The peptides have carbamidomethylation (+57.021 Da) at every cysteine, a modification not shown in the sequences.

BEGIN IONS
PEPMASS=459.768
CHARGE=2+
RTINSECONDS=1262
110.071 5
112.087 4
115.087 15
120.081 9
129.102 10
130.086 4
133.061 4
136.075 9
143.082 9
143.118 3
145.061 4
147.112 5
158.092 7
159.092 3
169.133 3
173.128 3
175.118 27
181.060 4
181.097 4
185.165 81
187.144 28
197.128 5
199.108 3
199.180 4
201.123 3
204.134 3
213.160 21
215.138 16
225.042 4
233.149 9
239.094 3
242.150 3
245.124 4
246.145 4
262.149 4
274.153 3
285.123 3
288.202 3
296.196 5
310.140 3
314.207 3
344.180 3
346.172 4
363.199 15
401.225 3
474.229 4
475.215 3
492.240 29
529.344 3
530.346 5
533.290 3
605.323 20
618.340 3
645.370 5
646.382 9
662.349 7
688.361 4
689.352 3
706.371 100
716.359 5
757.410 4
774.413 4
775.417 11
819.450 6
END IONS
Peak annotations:
ion	m/z
y6	706.371
a2	185.165
y4	492.240
internal IT-CO	187.144
y1	175.118
b2	213.160
y5	605.323
internal IT	215.138
y3	363.199
y1-NH3	158.092
y7	819.450
internal IT-H2O	197.128
b3-H2O	296.196
y4-H2O	474.229
y3-NH3	346.172
y2-NH3	245.124
y6-H2O	688.361
y2	262.149
R-NH3 immonium	112.087
y7-H2O²⁺	401.225
internal TIE	344.180
y4-NH3	475.215
b3	314.207
Top hit: VITIETSR
Assignment confidence: confident
Formula: C39H71N11O14
Calculated monoisotopic mass: 917.5182 Da
Bond coverage: 7 of 7
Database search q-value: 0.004
Precursor neutral mass: 917.521 Da
Specificity: one end was not made by the enzyme
Order taken from the database: none

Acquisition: The protease here was trypsin. Setup: Q Exactive, HCD.